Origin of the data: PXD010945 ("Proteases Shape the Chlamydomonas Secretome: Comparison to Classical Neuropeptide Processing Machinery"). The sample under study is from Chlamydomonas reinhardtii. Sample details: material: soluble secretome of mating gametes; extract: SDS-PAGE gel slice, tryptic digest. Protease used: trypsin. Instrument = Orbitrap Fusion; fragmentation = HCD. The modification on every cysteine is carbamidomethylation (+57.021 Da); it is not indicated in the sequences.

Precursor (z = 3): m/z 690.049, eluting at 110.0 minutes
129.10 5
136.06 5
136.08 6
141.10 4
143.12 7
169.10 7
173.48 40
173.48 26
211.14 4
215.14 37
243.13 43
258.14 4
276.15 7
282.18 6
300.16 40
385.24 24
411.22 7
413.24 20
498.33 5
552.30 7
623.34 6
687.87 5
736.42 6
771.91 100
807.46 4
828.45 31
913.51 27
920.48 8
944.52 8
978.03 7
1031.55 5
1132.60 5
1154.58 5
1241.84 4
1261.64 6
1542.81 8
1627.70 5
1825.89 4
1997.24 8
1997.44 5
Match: LEGIIPALETSHAIAYLEK (confidence 99%)
Modifications: none
Elemental formula: C95H154N22O29
Calculated monoisotopic mass: 2067.1252 Da
Intensity explained: 78%
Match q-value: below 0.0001
Measured neutral mass: 2067.125 Da
Residues whose order the peaks leave open: P6-A7, Y16-L17, E18-K19
Annotation: 771.91 (y14++), 243.13 (b2+), 300.16 (b3+), 215.14 (a2+), 828.45 (y15++), 913.51 (y17++), 385.24 (a4+), 413.24 (b4+), 944.52 (y8+), 1542.81 (y14+), 552.30 (y4+), 411.22 (PALE internal), 276.15 (y2+), 169.10 (PA internal), 978.03 (y18++), 736.42 (y6+), 1261.64 (y11+), 623.34 (y5+), 136.08 (Imm-Y), 282.18 (IPA internal), 129.10 (y1-H2O+), 687.87 (y12++), 1132.60 (y10+), 1031.55 (y9+), 141.10 (PA-CO internal), 807.46 (y7+), 211.14 (IP internal), 258.14 (y2-H2O+)